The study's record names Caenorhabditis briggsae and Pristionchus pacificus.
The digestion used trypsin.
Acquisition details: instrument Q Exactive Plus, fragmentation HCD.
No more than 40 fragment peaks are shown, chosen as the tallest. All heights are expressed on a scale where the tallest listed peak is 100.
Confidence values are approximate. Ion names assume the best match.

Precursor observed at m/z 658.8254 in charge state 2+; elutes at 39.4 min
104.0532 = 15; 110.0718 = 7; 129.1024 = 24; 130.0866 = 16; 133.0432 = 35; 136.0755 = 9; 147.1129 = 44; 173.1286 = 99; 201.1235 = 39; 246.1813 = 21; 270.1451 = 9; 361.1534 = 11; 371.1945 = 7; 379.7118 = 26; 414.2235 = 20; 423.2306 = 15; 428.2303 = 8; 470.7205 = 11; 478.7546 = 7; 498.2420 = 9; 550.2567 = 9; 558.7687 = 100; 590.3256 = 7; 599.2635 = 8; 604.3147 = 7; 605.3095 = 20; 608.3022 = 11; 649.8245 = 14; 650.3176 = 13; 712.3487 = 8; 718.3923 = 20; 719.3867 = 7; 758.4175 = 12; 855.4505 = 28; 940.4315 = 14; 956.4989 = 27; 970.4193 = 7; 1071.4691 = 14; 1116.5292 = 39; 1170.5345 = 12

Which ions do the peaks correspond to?
y1 147.1129 | y2 246.1813 | y5 605.3095 | y6 718.3923 | y7 855.4505 | y7(2+) 428.2303 | y8 956.4989 | y8(2+) 478.7546 | y9 1116.5292 | y9(2+) 558.7687 | y10(2+) 608.3022 | b2 201.1235 | b3 361.1534 | b5 599.2635 | b6 712.3487 | b8 940.4315 | b8(2+) 470.7205 | b9 1071.4691 | b10 1170.5345 | y1-H2O 129.1024 | y1-NH3 130.0866 | y9-NH3(2+) 550.2567 | a2 173.1286 | parent-H2O(2+) 649.8245 | parent-NH3(2+) 650.3176 | imm. M 104.0532 | imm. H 110.0718 | imm. C(cam) 133.0432

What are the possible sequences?
TVC(cam)THINNMVK
ID confidence: 99%